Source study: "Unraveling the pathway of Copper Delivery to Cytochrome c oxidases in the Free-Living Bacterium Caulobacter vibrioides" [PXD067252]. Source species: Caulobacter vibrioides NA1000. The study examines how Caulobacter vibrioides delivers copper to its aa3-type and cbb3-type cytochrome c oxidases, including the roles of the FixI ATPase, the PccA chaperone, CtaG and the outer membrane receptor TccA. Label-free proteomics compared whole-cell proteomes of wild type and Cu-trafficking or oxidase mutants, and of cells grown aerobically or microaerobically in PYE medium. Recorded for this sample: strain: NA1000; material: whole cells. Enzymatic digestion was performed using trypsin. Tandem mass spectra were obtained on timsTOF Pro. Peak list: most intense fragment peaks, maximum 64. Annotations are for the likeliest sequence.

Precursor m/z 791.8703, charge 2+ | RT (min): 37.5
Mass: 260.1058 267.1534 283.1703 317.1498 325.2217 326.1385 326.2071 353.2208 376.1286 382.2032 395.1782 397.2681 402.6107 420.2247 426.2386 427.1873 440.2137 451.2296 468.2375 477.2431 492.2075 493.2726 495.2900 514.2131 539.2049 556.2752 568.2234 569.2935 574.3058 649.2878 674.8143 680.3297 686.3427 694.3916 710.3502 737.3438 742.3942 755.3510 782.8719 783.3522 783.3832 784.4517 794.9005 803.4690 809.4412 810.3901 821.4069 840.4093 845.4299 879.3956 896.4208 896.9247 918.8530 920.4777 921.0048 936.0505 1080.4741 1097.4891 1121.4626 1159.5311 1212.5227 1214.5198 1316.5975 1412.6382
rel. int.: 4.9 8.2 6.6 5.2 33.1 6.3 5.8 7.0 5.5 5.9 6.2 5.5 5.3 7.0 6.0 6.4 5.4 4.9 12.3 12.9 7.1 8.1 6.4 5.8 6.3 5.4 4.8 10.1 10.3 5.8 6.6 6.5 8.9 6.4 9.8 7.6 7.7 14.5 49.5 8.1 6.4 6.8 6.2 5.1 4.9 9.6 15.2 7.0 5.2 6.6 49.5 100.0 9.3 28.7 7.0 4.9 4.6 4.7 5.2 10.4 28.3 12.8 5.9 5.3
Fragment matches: 782.8719 [precursor-H2O++] | 1212.5227 [y11] | 755.3510 [b8-H2O] | 477.2431 [y4] | 468.2375 [b5-H2O] | 1159.5311 [b12-H2O] | 569.2935 [b6-H2O] | 810.3901 [y7] | 783.3522 [precursor-NH3++] | 353.2208 [b4-H2O] | 1412.6382 [y13] | 1097.4891 [y10] | 1080.4741 [y10-NH3]
Top candidate: GLTVDTDAFDAAMQK 90%
PTMs: none; Precursor error: -5.3 ppm; Bond coverage: 5 of 14; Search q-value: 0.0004; Observed mass: 1581.726 Da